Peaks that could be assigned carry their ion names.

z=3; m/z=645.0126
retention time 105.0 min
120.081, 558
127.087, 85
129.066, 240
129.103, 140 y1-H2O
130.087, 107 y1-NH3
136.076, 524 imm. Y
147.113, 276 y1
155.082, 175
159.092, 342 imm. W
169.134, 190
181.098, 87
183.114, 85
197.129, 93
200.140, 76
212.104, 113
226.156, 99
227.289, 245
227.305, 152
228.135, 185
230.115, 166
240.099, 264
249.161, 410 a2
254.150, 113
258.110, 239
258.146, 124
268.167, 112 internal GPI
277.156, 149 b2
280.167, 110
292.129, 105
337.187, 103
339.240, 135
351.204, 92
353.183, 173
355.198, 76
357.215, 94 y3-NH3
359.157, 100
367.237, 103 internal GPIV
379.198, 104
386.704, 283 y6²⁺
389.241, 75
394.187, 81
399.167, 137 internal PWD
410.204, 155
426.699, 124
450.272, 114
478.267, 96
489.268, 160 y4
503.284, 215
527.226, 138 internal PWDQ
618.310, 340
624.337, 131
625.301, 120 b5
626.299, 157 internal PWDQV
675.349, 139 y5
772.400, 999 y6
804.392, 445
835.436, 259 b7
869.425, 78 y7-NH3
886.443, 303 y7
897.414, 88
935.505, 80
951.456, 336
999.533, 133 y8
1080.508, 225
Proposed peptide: YLYQGPIVLNPWDQVK
Confidence: 99%
Also possible: n/a
Intensity explained: 43%
From protein: Alpha-S2-casein (CSN1S2, P02663)
Protein's organism: Bos taurus

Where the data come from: Taxon: Arabidopsis thaliana. The study tests whether the nine ATG8 isoforms of Arabidopsis thaliana have specialised functions, using a nonuple atg8 mutant complemented with single isoforms. Proximity labelling proteomics (TurboID fused to ATG8A or ATG8H, with TurboID alone as control) in seedlings under nitrogen starvation or control medium identifies isoform-specific interactors. The sample: strain: Col-0; material: seedlings, 7-day-old; extract: streptavidin pull-down of biotinylated proteins, on-bead trypsin digest. Cleaved with trypsin. Mass spectrometer Orbitrap Exploris 480, fragmentation HCD.